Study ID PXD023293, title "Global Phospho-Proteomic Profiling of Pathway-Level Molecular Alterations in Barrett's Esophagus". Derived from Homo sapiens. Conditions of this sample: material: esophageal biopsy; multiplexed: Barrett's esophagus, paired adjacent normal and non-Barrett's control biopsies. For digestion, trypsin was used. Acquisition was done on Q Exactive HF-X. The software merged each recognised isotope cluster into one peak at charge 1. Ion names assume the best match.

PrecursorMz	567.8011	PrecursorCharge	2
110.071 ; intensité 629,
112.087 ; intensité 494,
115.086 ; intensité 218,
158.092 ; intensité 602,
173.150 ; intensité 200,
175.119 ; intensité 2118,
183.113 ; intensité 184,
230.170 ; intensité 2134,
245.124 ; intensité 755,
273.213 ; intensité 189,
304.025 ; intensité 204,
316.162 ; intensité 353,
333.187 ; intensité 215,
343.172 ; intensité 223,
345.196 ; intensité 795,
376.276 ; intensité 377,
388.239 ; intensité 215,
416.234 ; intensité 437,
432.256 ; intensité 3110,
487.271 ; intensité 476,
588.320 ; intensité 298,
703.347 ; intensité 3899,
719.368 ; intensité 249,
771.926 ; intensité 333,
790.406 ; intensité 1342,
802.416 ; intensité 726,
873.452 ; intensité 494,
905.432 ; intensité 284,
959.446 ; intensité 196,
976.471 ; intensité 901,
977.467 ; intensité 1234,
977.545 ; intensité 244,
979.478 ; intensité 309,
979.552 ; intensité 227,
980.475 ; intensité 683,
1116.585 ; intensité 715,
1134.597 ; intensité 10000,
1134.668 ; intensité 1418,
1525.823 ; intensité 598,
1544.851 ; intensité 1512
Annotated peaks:
- Imm-R-NH3, 112.09
- y1-NH3+, 158.09
- y1+, 175.12
- whole tag, 230.17
- y2-NH3+, 245.12
- y3-NH3+, 316.16
- y3+, 333.19
- b1+, 345.20
- a2+, 388.24
- b2+, 416.23
- y4+, 432.26
- b3+, 487.27
- b4+, 588.32
- b5+, 703.35
- y7+, 719.37
- y8+, 790.41
- b6+, 802.42
- b7+, 873.45
- parent+, 1134.60
Top candidate: [TMT6plex]-DAATDVASR (prob. 0.99)
Modifications: a TMT 6/10/11-plex tag on the N-terminus
Formula: C43[13C]4H80N13[15N]O18
Theoretical neutral mass: 1133.5880 Da
Precursor mass error: -0.3 ppm
Explained intensity: 73%